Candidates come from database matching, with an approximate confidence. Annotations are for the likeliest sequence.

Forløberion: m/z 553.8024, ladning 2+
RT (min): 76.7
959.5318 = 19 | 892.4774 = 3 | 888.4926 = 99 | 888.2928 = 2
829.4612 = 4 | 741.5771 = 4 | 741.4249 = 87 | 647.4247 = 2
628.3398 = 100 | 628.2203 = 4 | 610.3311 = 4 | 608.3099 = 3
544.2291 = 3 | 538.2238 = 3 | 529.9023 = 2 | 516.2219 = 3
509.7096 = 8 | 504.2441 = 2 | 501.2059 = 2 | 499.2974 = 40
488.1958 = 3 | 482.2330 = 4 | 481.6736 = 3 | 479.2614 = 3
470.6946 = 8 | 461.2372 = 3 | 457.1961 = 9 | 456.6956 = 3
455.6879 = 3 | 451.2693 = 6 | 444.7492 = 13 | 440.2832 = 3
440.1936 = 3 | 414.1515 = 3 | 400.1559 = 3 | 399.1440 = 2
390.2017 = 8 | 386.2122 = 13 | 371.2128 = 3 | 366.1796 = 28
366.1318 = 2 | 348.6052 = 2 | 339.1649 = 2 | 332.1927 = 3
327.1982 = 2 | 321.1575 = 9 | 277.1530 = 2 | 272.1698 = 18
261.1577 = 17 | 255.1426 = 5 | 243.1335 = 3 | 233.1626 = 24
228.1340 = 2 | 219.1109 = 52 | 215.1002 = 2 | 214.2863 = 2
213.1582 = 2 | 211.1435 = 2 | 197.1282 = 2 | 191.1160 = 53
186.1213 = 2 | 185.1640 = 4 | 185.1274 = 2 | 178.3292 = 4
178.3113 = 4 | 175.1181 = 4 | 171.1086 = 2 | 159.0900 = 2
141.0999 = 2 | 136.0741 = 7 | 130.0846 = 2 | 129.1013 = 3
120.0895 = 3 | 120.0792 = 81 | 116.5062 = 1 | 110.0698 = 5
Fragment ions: 120.0792 -> imm F; 175.1181 -> y1; 191.1160 -> a2; 219.1109 -> b2; 228.1340 -> internal LN; 233.1626 -> internal FL-CO; 243.1335 -> internal LE; 255.1426 -> y2-NH3; 261.1577 -> internal FL; 272.1698 -> y2; 332.1927 -> internal AFL; 366.1796 -> b3; 371.2128 -> y6^2+; 386.2122 -> y3; 390.2017 -> internal FLE; 444.7492 -> y7^2+; 451.2693 -> a4; 461.2372 -> internal AFLE; 479.2614 -> b4; 499.2974 -> y4; 608.3099 -> b5; 610.3311 -> y5-H2O; 628.3398 -> y5; 741.4249 -> y6; 888.4926 -> y7; 959.5318 -> y8
Suggested sequence: FAFLELNPR, 0.99
Formula: C53H79N13O13
Precursor mass error: -1.6 ppm
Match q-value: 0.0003
Observed mass: 1105.590 Da

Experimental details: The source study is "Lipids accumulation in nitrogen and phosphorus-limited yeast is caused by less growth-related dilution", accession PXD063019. The study covers Yarrowia lipolytica and Rhodotorula toruloides. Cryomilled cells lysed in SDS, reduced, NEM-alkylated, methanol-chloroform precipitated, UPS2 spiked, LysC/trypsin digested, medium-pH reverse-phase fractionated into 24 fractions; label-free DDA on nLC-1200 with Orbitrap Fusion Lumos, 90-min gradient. Experimental condition: strain: IFO0880; material: cells; method: label-free data-dependent acquisition, Orbitrap Fusion Lumos. Protease: trypsin. Method used for fragmentation: HCD.